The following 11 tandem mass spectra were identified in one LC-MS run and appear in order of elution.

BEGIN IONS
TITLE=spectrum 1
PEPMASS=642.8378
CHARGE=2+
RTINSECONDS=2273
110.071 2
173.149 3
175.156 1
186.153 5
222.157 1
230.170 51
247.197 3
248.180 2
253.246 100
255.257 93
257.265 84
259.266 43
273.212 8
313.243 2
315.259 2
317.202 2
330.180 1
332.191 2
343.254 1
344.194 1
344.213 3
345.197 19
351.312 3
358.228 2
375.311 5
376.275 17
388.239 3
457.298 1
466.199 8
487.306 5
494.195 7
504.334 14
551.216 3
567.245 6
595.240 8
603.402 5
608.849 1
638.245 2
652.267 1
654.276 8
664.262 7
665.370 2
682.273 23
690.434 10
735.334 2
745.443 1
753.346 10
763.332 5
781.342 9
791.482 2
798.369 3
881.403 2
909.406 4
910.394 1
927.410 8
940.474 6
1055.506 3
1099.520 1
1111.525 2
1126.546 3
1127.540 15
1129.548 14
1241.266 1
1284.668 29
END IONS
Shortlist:
1) [+229.1629]-DC[+45.9877]TSVQK[+229.1629]: 90%
Annotation:
- 230.170: cleaved tag
- 1284.668: p
- 682.273: b4
- 345.197: b1
- 376.275: y1
- 504.334: y2
- 753.346: a5
- 690.434: y4
- 781.342: b5
- 595.240: b3
- 654.276: a4
- 466.199: a2
- 664.262: b4-18
- 494.195: b2
- 940.474: y6
- 567.245: a3
- 487.306: y2-17
- 763.332: b5-18
- 603.402: y3
- 909.406: b6
- 317.202: a1
- 791.482: y5
- 881.403: a6

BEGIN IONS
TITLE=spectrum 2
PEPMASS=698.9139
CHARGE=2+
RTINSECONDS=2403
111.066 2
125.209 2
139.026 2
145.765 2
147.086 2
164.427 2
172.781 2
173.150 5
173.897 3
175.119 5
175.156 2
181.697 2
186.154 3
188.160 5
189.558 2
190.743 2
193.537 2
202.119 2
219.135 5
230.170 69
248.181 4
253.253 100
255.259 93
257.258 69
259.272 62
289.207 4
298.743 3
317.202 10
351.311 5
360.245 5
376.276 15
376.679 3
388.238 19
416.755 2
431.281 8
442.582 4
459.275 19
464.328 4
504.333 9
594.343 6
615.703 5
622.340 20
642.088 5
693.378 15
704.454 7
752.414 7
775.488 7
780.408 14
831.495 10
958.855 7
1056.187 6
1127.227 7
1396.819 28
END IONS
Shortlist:
1) (tmt)-SAAYASLQK(tmt): 99%
Annotation:
- 230.170: cleaved tag
- 1396.819: p
- 622.340: b4
- 459.275: b3
- 388.238: b2
- 693.378: b5
- 376.276: y1
- 780.408: b6
- 317.202: b1
- 504.333: y2
- 431.281: a3
- 704.454: y4
- 752.414: a6
- 775.488: y5
- 594.343: a4
- 360.245: a2
- 289.207: a1

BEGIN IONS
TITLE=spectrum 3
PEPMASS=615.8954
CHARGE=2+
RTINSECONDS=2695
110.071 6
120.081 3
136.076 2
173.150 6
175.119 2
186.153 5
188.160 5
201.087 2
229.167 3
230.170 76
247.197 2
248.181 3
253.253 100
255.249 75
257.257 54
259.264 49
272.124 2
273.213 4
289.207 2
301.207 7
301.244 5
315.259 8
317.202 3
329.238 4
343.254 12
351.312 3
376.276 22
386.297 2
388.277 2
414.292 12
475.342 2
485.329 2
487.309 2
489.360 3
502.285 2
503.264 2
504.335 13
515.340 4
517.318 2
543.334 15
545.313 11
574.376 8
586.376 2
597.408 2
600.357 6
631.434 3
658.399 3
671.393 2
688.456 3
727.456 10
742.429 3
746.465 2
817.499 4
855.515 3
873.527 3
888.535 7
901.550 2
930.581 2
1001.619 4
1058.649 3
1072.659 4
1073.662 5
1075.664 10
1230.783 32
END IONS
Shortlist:
1) (tmt)-AIADAAIK(tmt): 90%
Annotation:
- 230.170: cleaved tag
- 1230.783: p
- 376.276: y1
- 414.292: b2
- 301.207: b1
- 600.357: b4
- 273.213: a1
- 817.499: y6
- 855.515: b7
- 631.434: y4
- 742.429: b6
- 489.360: y2
- 671.393: b5
- 386.297: a2
- 930.581: y7
- 746.465: y5
- 485.329: b3

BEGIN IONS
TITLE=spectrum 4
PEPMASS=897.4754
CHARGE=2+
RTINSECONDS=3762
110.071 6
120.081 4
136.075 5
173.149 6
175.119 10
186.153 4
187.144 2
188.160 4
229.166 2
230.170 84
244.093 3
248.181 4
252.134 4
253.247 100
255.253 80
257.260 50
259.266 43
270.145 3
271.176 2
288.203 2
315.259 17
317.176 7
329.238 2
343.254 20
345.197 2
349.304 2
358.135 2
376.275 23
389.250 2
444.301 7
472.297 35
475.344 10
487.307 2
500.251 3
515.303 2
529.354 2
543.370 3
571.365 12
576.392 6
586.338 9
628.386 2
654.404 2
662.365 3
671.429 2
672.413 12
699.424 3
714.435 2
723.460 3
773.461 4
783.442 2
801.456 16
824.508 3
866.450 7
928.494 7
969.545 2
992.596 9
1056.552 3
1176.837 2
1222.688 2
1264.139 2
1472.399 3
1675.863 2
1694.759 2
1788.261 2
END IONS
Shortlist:
1) (tmt)-IENINDQYWTLR: 99%
Annotation:
- 230.170: cleaved tag
- 472.297: b2
- 343.254: b1
- 315.259: a1
- 175.119: y1
- 586.338: b3
- 866.450: y6
- 928.494: b6
- 444.301: a2
- 136.075: immonium Y
- 699.424: b4
- 1056.552: b7
- 671.429: a4
- 288.203: y2
- 389.250: y3
- 271.176: y2-17
Probable co-eluting peptide: (tmt)-IEVTEPATFTVK(tmt), 2+, precursor 897.03. Ions: y1 376.275, y2 475.344, b3 571.365, y3 576.392, b4 672.413, y4 723.460, b5 801.456, y5 824.508, b7 969.545, y7 992.596, y9 1222.688

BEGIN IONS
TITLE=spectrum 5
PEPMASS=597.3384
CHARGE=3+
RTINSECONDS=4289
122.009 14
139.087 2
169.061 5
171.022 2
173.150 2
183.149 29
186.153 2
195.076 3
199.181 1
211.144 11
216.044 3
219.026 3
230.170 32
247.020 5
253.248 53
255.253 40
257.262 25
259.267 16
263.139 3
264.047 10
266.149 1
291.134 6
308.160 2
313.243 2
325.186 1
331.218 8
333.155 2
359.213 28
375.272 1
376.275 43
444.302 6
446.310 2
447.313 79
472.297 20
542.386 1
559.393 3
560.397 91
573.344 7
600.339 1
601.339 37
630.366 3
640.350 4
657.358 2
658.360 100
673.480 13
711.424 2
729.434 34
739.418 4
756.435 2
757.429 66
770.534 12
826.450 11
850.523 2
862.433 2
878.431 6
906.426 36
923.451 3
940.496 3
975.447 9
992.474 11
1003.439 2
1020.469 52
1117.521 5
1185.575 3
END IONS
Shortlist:
1) [+229.1629]-ELEGVC[+45.9877]NPIIAK[+229.1629]: 90%
Annotation:
- 658.360: b4
- 560.397: y3
- 447.313: y2
- 757.429: b5
- 1020.469: b7
- 376.275: y1
- 601.339: b3
- 906.426: b6
- 729.434: a5
- 230.170: cleaved tag
- 183.149: int(PI-28)
- 359.213: b1
- 472.297: b2
- 673.480: y4
- 770.534: y5
- 992.474: a7
- 211.144: int(PI)
- 264.047: int(C[+45.9877]N)
- 331.218: a1
- 573.344: a3
- 444.302: a2
- 878.431: a6
- 1117.521: b8
- 640.350: b4-18
- 739.418: b5-18
- 630.366: a4
- 1003.439: b7-17
- 325.186: int(NPI)
- 542.386: y3-18

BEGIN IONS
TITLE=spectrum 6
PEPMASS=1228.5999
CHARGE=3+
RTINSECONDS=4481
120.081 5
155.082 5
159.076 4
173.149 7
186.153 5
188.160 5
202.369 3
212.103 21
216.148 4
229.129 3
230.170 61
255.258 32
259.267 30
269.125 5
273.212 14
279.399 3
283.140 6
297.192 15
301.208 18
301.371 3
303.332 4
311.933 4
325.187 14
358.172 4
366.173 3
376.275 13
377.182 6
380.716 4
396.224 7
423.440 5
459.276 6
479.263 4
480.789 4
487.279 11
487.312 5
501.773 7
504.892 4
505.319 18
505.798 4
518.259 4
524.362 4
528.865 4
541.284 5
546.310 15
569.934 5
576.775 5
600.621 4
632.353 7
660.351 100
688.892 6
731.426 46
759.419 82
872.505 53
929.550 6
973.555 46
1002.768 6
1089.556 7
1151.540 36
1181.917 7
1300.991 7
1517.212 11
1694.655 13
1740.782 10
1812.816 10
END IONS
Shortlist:
1) [+229.1629]-ATGSNVITPGGLASMAQSAAAFNADC[+45.9877]PREDEK[+229.1629]: 90%
Annotation:
- 660.351: b5
- 759.419: b6
- 230.170: cleaved tag
- 872.505: b7
- 731.426: a6
- 973.555: b8
- 1151.540: y7
- 212.103: int(PGG)
- 505.319: y2
- 301.208: b1
- 546.310: b4
- 273.212: a1
- 325.187: int(PGGL)
- 376.275: y1
- 1740.782: y13
- 396.224: int(PGGLA)
- 501.773: y6^2+
- 632.353: a5
- 459.276: b3
- 120.081: immonium F
- 487.312: y2-18
- 155.082: int(PG)
- 358.172: int(GSNV)
- 159.076: int(TG)

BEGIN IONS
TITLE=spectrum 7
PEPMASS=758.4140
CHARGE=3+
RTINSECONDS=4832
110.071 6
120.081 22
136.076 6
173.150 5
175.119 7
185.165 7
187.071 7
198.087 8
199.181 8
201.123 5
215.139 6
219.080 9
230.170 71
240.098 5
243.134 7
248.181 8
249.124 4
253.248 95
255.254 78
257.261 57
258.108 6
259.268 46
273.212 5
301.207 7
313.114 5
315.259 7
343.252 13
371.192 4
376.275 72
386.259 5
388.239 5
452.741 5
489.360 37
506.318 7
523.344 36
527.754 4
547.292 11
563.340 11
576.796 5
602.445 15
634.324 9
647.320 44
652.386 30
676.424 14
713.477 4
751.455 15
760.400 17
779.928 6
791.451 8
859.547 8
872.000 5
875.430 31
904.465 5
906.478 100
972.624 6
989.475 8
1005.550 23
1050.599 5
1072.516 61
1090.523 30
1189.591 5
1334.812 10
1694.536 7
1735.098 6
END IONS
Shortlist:
1) (tmt)-IYGLDDVM(ox)AGELVEFK(tmt): 99%
Annotation:
- 906.478: b6
- 376.275: y1
- 230.170: cleaved tag
- 523.344: y2
- 652.386: y3
- 1005.550: b7
- 120.081: immonium F
- 751.455: y4
- 676.424: b4
- 343.252: b1
- 563.340: b3
- 791.451: b5
- 506.318: b2
- 315.259: a1
- 136.076: immonium Y
- 258.108: int(AGE)
- 240.098: int(AGE-18)
- 1050.599: y7
- 371.192: int(AGEL)

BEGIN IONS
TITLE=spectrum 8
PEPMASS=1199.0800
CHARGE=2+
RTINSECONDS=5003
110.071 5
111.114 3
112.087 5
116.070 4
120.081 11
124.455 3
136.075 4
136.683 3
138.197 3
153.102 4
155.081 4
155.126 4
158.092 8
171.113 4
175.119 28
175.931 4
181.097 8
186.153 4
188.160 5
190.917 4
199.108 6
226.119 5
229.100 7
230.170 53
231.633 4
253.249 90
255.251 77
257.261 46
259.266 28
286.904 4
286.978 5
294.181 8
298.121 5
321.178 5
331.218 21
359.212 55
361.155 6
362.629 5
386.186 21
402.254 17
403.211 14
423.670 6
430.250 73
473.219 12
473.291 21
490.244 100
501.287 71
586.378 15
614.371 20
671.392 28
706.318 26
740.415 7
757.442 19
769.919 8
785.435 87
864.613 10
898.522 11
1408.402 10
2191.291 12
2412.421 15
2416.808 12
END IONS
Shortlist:
1) [+229.1629]-EAALGNIPTIAFC[+45.9877]DTDSPMR: 90%
Annotation:
- 490.244: y4
- 785.435: b6
- 430.250: b2
- 501.287: b3
- 359.212: b1
- 230.170: cleaved tag
- 671.392: b5
- 175.119: y1
- 706.318: y6
- 473.291: a3
- 331.218: a1
- 386.186: y3-17
- 614.371: b4
- 757.442: a6
- 402.254: a2
- 586.378: a4
- 403.211: y3
- 473.219: y4-17
- 898.522: b7
- 120.081: immonium F
- 158.092: y1-17
- 181.097: int(PT-18)
- 229.100: int(PM)
- 199.108: int(PT)
- 112.087: immonium R-17
- 171.113: int(LG)

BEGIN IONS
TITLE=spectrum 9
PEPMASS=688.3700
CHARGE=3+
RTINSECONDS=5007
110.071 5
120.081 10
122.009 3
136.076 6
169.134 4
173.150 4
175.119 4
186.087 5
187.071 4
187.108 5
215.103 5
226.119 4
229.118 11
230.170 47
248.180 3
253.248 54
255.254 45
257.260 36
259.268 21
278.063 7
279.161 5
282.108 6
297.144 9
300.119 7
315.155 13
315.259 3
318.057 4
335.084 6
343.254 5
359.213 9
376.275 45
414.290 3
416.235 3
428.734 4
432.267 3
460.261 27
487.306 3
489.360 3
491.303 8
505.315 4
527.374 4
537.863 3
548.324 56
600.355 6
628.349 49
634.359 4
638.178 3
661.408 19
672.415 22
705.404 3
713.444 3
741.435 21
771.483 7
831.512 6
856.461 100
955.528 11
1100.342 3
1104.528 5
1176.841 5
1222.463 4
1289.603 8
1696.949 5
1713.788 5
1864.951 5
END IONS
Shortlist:
1) [+229.1629]-ETPAIDVC[+45.9877]QGLLGDK[+229.1629]: 90%
Annotation:
- 856.461: b6
- 548.324: y3
- 628.349: b4
- 230.170: cleaved tag
- 376.275: y1
- 460.261: b2
- 741.435: b5
- 661.408: y4
- 229.118: int(ID)
- 955.528: b7
- 359.213: b1
- 1289.603: b10
- 491.303: y2
- 278.063: int(C[+45.9877]Q)
- 831.512: y6
- 335.084: int(C[+45.9877]QG)
- 600.355: a4
- 186.087: int(QG)
- 215.103: int(DV)
- 1104.528: b8
- 187.108: int(DV-28)
- 713.444: a5
- 432.267: a2

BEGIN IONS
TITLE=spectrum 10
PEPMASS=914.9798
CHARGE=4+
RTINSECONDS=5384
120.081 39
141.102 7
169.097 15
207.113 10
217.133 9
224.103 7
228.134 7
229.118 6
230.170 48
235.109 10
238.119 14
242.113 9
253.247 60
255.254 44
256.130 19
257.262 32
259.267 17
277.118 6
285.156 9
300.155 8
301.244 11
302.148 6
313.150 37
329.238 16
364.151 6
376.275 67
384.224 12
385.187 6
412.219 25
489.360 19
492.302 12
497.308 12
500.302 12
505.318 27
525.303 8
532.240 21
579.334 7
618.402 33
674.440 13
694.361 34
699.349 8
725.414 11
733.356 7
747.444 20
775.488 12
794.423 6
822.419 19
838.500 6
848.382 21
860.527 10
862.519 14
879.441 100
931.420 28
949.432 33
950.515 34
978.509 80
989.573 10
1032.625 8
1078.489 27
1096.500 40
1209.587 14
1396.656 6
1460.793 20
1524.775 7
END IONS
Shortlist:
1) (tmt)-VYSDQGVPASFEVPSGAVLPFGSM(ox)ELELEK(tmt): 90%
Annotation:
- 879.441: b6
- 978.509: b7
- 376.275: y1
- 230.170: cleaved tag
- 120.081: immonium F
- 313.150: int(PSGA)
- 950.515: a7
- 694.361: b4
- 618.402: y3
- 505.318: y2
- 412.219: int(PSGAV)
- 532.240: int(PASFE)
- 747.444: y4
- 822.419: b5
- 256.130: int(PAS)
- 329.238: b1
- 238.119: int(PAS-18)
- 492.302: b2
- 301.244: a1
- 989.573: y6
- 860.527: y5
- 242.113: int(PSG)
- 285.156: int(QGV)
- 525.303: int(PSGAVL)
- 579.334: b3
- 1524.775: y11
- 228.134: int(GAV)
- 224.103: int(PSG-18)
- 794.423: a5
- 364.151: int(SFE)
- 302.148: int(PFG)

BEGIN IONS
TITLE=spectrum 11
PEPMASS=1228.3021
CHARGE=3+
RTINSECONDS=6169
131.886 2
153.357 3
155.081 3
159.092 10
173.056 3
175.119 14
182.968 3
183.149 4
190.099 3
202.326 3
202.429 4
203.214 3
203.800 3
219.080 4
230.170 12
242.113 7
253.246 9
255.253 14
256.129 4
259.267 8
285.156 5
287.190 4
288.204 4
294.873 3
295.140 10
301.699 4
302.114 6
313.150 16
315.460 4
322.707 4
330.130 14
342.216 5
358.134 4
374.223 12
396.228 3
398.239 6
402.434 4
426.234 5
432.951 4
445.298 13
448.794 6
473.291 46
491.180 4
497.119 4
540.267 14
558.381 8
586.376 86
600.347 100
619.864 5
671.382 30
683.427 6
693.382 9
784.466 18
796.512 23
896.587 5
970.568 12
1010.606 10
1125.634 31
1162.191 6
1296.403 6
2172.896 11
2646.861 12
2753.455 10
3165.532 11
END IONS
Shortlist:
1) (tmt)-GSVLPIVDDIM(ox)AVDWVADDVNGADSVLAPGSAIR: 90%
Annotation:
- 600.347: y6
- 586.376: b4
- 473.291: b3
- 1125.634: b9
- 671.382: y7
- 796.512: b6
- 784.466: y8
- 313.150: int(APGS)
- 175.119: y1
- 540.267: int(PIVDD)
- 330.130: int(VDD)
- 445.298: a3
- 230.170: cleaved tag
- 970.568: y10
- 374.223: b2
- 159.092: immonium W
- 1010.606: b8
- 558.381: a4
- 242.113: int(PGS)
- 683.427: b5
- 302.114: int(DW)
- 342.216: y3-17
- 426.234: int(PGSAI)
- 287.190: b1
- 219.080: int(M(ox)A)
- 491.180: int(DDIM(ox))
- 358.134: int(NGAD)
- 288.204: y2
- 155.081: int(PG)

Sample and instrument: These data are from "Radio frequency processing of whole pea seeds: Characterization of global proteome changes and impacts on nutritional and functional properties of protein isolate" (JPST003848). Organism of origin: Lathyrus oleraceus subsp. oleraceus. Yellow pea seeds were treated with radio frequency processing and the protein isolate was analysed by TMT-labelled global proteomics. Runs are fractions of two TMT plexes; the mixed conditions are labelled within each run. Experimental condition: material: seed protein isolate. The enzyme used for digestion was trypsin. The mass spectrometer was Q Exactive.